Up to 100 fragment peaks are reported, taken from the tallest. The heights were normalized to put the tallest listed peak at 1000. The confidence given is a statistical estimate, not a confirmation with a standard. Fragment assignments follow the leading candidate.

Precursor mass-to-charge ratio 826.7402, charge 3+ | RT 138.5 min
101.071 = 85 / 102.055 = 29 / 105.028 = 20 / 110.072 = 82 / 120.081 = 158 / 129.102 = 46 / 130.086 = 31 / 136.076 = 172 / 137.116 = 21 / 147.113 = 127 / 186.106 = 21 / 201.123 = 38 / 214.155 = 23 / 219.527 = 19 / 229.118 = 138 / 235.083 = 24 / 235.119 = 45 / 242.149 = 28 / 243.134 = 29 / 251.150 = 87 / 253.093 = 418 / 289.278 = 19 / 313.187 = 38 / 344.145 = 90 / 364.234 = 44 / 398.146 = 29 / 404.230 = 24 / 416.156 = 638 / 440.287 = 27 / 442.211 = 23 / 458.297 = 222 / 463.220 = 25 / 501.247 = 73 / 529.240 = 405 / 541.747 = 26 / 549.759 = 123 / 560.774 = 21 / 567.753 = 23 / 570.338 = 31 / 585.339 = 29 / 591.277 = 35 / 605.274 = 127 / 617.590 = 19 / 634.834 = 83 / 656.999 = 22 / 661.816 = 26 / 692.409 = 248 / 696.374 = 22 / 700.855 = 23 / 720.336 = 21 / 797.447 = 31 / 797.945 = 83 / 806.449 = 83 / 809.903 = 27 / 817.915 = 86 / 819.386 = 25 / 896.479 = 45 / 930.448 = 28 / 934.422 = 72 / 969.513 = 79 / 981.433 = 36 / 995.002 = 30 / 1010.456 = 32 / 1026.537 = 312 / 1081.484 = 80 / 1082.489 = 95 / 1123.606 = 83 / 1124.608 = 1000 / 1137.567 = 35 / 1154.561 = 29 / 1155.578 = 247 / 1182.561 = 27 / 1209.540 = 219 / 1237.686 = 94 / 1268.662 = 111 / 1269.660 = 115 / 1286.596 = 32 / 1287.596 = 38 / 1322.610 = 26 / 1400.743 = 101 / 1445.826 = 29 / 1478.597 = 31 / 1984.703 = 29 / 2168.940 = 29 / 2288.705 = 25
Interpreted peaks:
147.113,y1+ +K
458.297,y4+ +PTI
692.409,y6+ +PH
806.449,y7+ +N
969.513,y8+ +Y
1026.537,y9+ +G
1155.578,y10+ +E
1268.662,y11+ +I
634.834,y11++
1182.561,y20++
229.118,b2+ +ID
344.145,b3+ +D
819.386,b7+
934.422,b8+ +D
1081.484,b9+ +F
1209.540,b10+ +Q
605.274,b10++
661.816,b11++ +I
1010.456,b17++
129.102,y1-H2O+
130.086,y1-NH3+
440.287,y4-H2O+
1137.567,y10-H2O+
201.123,a2+
463.220,IEGY internal
101.071,immonium Q
102.055,immonium E
110.072,immonium H
120.081,immonium F
136.076,immonium Y
1082.489,b9+ M+1
1269.660,y11+ M+1
Top candidate: IDDFKAEDFQIEGYNPHPTIK at M+1, probability 0.90
Modified residues: none | Formula: C113H165N27O36 | Explained intensity: 43% | Backbone bonds with an ion: 14 of 20 | Protein: Thymidylate synthase (TYMS, P04818) | Taxon: Homo sapiens | Observed mass: 2477.199 Da (M+1 peak) | Order not fixed by the main ion series: F4-E7, P16-H17, P18-I20

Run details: Taxon: Homo sapiens. Sample conditions: material: cells; strain: 143B.TK- and its rho0 derivative (mixed); method: SILAC labelling, Q Exactive; silac mix: rho0 cells versus parental 143B.TK- cells. Digestion was done with trypsin. The data were collected using HCD fragmentation.